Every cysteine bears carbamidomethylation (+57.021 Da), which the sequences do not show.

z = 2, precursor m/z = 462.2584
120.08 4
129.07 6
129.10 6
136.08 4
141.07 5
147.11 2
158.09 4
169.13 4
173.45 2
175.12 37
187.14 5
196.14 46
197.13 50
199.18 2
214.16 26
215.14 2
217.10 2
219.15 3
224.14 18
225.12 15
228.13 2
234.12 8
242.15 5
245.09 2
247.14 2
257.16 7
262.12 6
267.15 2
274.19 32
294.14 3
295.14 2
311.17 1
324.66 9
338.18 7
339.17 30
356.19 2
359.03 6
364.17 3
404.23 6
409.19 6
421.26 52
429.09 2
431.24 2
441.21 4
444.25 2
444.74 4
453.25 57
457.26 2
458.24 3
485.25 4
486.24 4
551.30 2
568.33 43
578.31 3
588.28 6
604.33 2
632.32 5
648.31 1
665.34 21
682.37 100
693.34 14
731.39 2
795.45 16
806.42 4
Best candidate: QLNFFVR - 99%
Modifications: none
Share of listed intensity explained: 72%
Protein match: Uncharacterized protein (SMUL_1495, A0AA86AL15)
Protein's organism: Sulfurospirillum multivorans
Residues whose order the peaks leave open: none
Ions assigned: imm F (120.08), y1-NH3 (158.09), y1 (175.12), a2 (214.16), internal FV-CO (219.15), b2-H2O (224.14), b2-NH3 (225.12), internal LN (228.13), internal NF-CO (234.12), b2 (242.15), internal FV (247.14), y2-NH3 (257.16), internal NF (262.12), internal FF-CO (267.15), y2 (274.19), internal FF (295.14), b3-H2O (338.18), b3-NH3 (339.17), b3 (356.19), y3-NH3 (404.23), internal NFF (409.19), y3 (421.26), prec-H2O 2+ (453.25), b4-H2O (485.25), b4-NH3 (486.24), y4-NH3 (551.30), y4 (568.33), b5-H2O (632.32), y5-NH3 (665.34), y5 (682.37), b6-H2O (731.39), y6 (795.45)

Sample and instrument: Organisms in this study: Sulfurospirillum multivorans and Sulfurospirillum cavolei NBRC 109482. Recorded for this sample: material: cells; extract: crude extract, short SDS gel cleanup. Proteins were proteolysed with trypsin. Fragment spectra were generated by HCD and measured on Orbitrap Fusion.